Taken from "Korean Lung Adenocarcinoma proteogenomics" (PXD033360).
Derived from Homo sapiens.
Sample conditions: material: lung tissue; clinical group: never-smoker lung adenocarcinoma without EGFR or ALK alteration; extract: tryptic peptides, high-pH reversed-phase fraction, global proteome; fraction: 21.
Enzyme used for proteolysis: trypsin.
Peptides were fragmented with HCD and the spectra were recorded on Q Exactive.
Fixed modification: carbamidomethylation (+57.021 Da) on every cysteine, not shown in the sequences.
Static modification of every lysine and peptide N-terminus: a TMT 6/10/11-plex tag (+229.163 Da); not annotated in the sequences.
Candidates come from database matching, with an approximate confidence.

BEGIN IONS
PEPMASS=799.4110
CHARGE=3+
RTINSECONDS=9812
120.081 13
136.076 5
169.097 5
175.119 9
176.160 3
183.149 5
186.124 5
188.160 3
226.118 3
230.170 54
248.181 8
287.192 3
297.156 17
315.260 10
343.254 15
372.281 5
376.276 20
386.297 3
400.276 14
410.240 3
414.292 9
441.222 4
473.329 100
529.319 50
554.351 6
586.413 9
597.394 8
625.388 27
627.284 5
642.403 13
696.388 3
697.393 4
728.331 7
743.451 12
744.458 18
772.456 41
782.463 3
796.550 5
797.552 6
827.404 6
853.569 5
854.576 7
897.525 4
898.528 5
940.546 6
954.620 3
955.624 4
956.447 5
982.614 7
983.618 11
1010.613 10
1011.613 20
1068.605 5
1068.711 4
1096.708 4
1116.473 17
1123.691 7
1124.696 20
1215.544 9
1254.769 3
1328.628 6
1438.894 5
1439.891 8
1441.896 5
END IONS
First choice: GLPGAFPAQLVCEVTGEHER
Match probability: 0.99
Calculated monoisotopic mass: 2395.2157 Da
Error: -1.9 ppm
Backbone bonds with an ion: 15 of 19
Source protein: Rho guanine nucleotide exchange factor 15 (ARHGEF15, O94989)
Species: Homo sapiens
Measured neutral mass: 2395.211 Da
Stretches of unproven order: P3-G4, P7-A8, G16-E17, H18-E19
Peak annotations:
120.081: immonium F
175.119: y1
226.118: internal-PGA
230.170: tag ion
287.192: b1
297.156: internal-PAQ
372.281: a2
400.276: b2
410.240: internal-PAQL
441.222: y3
554.351: b4
597.394: a5
625.388: b5
627.284: y5
728.331: y6
744.458: a6
772.456: b6
827.404: y7
940.546: b8
956.447: y8
1068.605: b9
1116.473: y9
1215.544: y10
1328.628: y11